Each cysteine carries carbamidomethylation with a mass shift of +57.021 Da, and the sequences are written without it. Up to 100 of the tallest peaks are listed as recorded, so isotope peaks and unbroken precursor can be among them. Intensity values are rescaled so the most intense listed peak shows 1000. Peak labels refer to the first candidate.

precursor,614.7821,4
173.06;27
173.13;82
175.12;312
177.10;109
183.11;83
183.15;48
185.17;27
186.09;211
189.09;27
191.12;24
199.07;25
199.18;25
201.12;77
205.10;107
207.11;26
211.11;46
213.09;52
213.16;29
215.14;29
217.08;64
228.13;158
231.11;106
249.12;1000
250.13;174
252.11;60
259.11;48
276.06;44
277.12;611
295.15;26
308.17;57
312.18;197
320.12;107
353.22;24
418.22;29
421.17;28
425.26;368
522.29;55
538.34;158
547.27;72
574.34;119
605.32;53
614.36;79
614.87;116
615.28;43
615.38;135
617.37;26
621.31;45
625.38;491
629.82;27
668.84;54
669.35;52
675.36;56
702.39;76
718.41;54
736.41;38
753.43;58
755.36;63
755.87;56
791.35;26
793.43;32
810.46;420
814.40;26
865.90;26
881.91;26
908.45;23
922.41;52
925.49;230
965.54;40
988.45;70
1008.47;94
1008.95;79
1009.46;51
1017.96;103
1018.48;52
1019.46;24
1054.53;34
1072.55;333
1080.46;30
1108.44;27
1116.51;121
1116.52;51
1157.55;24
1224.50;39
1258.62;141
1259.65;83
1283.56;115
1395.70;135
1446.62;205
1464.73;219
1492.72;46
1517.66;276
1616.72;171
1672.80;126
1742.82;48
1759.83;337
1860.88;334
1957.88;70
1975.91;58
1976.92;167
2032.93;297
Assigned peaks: a2 249.12, b2 277.12, y5 625.38, y7 810.46, y3 425.26, y14 1759.83, y15 1860.88, y9 1072.55, y1 175.12, y17 2032.93, y8 925.49, y2 312.18, a2 13C 250.13, y4 538.34, y10 1258.62, y11 1395.70, y13 1672.80, int(FG-CO) 177.10, int(FG) 205.10, int(FGD) 320.12, int(SL-H2O) 183.11, int(SL-CO) 173.13, int(SL) 201.12, y16-H2O 1957.88, y16²⁺ 988.45, int(DT) 217.08, int(NH) 252.11, y6 753.43, y16 1975.91, b2-H2O 259.11, y14-NH3 1742.82, y10-NH3²⁺ 621.31, y6-NH3 736.41, y9-H2O 1054.53, y7-NH3 793.43, int(FGDT) 421.17, y10²⁺ 629.82, int(GD) 173.06, int(TS) 189.09, y2-NH3 295.15, int(DT-H2O) 199.07
Interpretation: FEFGDTSYNHWFDGQSLLHR, probability 0.99
Mods: none; Elemental formula: C113H150N30O33; Calculated monoisotopic mass: 2455.0982 Da; Explained intensity: 62%; Cleavages seen: 17 of 19; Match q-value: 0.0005; Protein match: Uncharacterized protein (NEMVEDRAFT_v1g241065, A7RVX8); Species: Nematostella vectensis; Observed mass: 2455.099 Da

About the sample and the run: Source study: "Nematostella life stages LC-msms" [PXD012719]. The sample originates from Nematostella vectensis. Digestion was done with trypsin. Measured on Q Exactive. Charge deconvolution was applied to those fragments whose charge was readable.